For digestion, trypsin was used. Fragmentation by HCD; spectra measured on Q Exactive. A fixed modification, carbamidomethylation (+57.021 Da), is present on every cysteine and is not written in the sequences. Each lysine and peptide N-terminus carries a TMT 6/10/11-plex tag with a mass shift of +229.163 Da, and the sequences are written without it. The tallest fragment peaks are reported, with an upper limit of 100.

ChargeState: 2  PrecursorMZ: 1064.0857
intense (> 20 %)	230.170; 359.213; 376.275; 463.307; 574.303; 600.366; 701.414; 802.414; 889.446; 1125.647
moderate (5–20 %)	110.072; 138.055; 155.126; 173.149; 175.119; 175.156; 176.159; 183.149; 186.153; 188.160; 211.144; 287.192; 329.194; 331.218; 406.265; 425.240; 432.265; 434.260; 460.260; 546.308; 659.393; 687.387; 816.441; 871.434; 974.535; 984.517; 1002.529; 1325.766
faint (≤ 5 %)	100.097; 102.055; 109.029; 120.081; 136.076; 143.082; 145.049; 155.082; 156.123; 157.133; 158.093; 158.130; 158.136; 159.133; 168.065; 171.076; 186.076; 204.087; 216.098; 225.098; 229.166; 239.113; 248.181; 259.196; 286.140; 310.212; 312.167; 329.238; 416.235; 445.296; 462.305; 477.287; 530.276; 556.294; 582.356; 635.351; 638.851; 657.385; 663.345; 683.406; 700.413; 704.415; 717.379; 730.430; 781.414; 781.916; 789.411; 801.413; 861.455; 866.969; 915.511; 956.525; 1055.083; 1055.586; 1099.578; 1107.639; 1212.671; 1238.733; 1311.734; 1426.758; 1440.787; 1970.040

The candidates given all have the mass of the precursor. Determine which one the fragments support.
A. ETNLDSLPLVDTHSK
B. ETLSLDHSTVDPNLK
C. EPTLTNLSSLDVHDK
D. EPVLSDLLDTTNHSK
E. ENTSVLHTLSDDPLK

A.

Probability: 99%
Fragment assignments:
mz,ion
102.055,immonium E
110.072,immonium H
183.149,internal-LP-CO
211.144,internal-LP
216.098,internal-TN
225.098,internal-HS
230.170,intact tag
239.113,internal-TH
310.212,internal-PLV
331.218,a1
359.213,b1
376.275,y1
425.240,internal-PLVD
432.265,a2
445.296,y2-H2O
460.260,b2
463.307,y2
546.308,a3
556.294,b3-H2O
574.303,b3
582.356,y3-H2O
600.366,y3
659.393,a4
663.345,internal-PLVDTH
683.406,y4-H2O
687.387,b4
701.414,y4
802.414,b5
816.441,y5
861.455,a6
871.434,b6-H2O
889.446,b6
915.511,y6
974.535,a7
984.517,b7-H2O
1002.529,b7
1055.083,prec-H2O^2
1055.586,prec-H2O^2 isotope
1099.578,b8
1107.639,y8-H2O
1125.647,y8
1212.671,b9
1238.733,y9
1311.734,b10
1325.766,y10
1426.758,b11
1440.787,y11